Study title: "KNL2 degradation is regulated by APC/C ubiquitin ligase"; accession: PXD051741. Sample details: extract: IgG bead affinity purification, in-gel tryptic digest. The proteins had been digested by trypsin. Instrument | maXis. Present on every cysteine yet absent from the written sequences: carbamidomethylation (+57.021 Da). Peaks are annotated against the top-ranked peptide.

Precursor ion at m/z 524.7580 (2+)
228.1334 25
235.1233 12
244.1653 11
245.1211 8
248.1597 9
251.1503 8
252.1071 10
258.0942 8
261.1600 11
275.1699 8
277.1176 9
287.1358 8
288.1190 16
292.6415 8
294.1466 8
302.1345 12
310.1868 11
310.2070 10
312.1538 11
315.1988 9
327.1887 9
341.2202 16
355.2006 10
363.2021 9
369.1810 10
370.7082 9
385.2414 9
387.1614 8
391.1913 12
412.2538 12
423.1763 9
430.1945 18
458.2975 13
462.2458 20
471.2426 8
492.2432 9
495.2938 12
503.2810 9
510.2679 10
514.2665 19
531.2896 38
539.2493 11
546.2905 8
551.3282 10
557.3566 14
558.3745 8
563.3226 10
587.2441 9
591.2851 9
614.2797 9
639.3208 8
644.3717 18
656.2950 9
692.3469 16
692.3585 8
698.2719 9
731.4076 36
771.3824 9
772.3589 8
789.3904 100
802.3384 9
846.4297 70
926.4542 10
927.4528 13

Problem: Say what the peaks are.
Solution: 531.29: y4 | 644.37: y5 +I | 731.41: y6 +S | 846.43: y7 +D | 287.14: y2-NH3 | 514.27: y4-NH3 | 341.22: int(INL) | 430.19: int(DSIN)

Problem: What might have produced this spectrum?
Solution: AMDSINLER (prob. 99%)